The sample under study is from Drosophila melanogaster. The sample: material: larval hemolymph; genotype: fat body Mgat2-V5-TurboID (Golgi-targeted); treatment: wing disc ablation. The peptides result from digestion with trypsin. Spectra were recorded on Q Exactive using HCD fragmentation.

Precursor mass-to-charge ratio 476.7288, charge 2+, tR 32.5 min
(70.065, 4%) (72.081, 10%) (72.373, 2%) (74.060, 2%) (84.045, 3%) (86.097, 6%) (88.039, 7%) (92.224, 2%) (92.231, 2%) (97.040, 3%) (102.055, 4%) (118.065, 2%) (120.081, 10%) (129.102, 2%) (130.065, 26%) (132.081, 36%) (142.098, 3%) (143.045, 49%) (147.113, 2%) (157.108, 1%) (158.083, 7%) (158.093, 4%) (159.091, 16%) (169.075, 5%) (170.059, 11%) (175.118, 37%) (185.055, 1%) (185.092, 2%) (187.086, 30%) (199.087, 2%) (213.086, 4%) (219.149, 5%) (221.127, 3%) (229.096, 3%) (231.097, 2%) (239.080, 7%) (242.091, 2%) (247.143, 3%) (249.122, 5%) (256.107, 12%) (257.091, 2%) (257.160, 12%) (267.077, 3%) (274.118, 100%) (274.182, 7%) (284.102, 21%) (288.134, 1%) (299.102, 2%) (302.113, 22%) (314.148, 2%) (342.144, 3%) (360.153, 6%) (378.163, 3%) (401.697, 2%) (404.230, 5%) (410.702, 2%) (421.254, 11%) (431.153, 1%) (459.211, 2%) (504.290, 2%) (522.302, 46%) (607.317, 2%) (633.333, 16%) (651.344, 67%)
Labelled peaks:
m/z 175.118: y1 +R
m/z 421.254: y3 +FV
m/z 522.302: y4 +T
m/z 651.344: y5 +E
m/z 302.113: b2 +DW
m/z 431.153: b3 +E
m/z 157.108: y1-H2O
m/z 158.093: y1-NH3
m/z 257.160: y2-NH3
m/z 404.230: y3-NH3
m/z 504.290: y4-H2O
m/z 633.333: y5-H2O
m/z 410.702: y6-NH3²⁺
m/z 284.102: b2-H2O
m/z 88.039: a1
m/z 274.118: a2
m/z 213.086: int. ET-H2O
m/z 219.149: int. FV-CO
m/z 221.127: int. TF-CO
m/z 231.097: int. ET
m/z 247.143: int. FV
m/z 249.122: int. TF
m/z 360.153: int. ETF-H2O
m/z 378.163: int. ETF
m/z 72.081: Imm-V
m/z 74.060: Imm-T
m/z 84.045: Imm-E-H2O
m/z 102.055: Imm-E
m/z 120.081: Imm-F
m/z 159.091: Imm-W
First choice: DWETFVR, probability 99%
Calculated mass: 951.4450 Da | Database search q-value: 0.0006 | Observed mass: 951.443 Da | Stretches of unproven order: D1-W2, F5-V6